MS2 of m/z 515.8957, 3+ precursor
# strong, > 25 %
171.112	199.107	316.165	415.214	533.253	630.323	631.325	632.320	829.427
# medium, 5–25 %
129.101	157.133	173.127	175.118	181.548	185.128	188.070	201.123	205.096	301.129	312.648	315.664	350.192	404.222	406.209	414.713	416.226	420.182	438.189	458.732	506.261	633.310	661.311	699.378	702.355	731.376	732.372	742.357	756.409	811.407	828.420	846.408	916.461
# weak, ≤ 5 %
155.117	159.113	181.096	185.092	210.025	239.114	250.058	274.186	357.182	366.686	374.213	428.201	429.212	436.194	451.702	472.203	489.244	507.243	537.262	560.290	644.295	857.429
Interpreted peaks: 175.118 = y1 +R | 436.194 = y3 +TC(+57.02) | 533.253 = y4 +P | 661.311 = y5 +Q | 301.129 = b2 +HY | 438.189 = b3 +H | 537.262 = b4 +V | 312.648 = b5^2 +S | 644.295 = y5-NH3 | 420.182 = b3-H2O
Peptide candidates:
  HYHVSTC(+57.02)QPTC(+57.02)R (fairly confident, 90%)
Formula: C63H96N22O20S2
Theoretical neutral mass: 1544.6613 Da
Bonds covered: 8 of 11
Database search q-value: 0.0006
From protein: Mucin-5AC (MUC5AC, P98088)
Taxon: Homo sapiens
Specificity: one end was not made by the enzyme

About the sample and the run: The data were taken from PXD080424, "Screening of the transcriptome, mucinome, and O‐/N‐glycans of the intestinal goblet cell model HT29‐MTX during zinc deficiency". The sample under study is from Homo sapiens. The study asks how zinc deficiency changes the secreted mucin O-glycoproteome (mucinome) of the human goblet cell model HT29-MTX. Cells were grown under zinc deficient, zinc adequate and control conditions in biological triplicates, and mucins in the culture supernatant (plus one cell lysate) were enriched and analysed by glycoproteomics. Digested with trypsin. Setup: Orbitrap Eclipse, HCD.